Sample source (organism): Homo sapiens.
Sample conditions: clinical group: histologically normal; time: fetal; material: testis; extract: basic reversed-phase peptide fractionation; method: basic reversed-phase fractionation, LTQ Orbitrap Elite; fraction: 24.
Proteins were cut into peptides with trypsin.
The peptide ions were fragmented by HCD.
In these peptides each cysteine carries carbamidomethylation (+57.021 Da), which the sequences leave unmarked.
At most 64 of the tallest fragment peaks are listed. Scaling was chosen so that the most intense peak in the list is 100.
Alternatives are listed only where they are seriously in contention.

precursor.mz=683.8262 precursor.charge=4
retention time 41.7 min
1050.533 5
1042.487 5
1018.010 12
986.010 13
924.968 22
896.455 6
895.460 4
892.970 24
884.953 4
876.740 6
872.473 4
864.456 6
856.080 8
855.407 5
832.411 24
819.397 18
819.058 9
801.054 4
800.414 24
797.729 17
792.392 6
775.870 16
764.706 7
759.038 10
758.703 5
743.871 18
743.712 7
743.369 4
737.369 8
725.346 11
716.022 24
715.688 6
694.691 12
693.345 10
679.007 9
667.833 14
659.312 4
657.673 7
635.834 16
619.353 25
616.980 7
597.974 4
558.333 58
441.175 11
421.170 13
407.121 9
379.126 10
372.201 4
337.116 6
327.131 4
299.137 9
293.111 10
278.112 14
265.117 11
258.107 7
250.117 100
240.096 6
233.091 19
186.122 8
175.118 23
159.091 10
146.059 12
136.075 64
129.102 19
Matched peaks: 175.118 y1 | 558.333 y5 | 667.833 y11^2 | 725.346 y12^2 | 775.870 y13^2 | 832.411 y14^2 | 896.455 y15^2 | 597.974 y15^3 | 924.968 y16^2 | 616.980 y16^3 | 1018.010 y17^2 | 679.007 y17^3 | 764.706 y19^3 | 819.058 y20^3 | 278.112 b2 | 441.175 b3 | 635.834 y11-64^2 | 693.345 y12-64^2 | 743.871 y13-64^2 | 800.414 y14-64^2 | 864.456 y15-64^2 | 892.970 y16-64^2 | 986.010 y17-64^2 | 250.117 a2 | 186.122 internal GK | 240.096 internal EQ-18 | 258.107 internal EQ | 265.117 internal YE-28 | 293.111 internal YE | 299.137 internal YY-28 | 327.131 internal YY | 372.201 internal WGK | 421.170 internal YEQ | 136.075 imm Y | 159.091 imm W | 819.397 y20^3 iso1
Peptide matches:
1. NYYEQWGKLTDCVVM(+15.99)RDPASKR: 0.99
Chemical formula: C118H182N34O37S2; Theoretical neutral mass: 2731.2847 Da; Explained intensity: 71%; Protein match: Heterogeneous nuclear ribonucleoproteins A2/B1 (HNRNPA2B1, P22626); Residues: 39-60; Residues the ladder does not order: N1-Y2, E4-Q5, C12-D17, P18-K21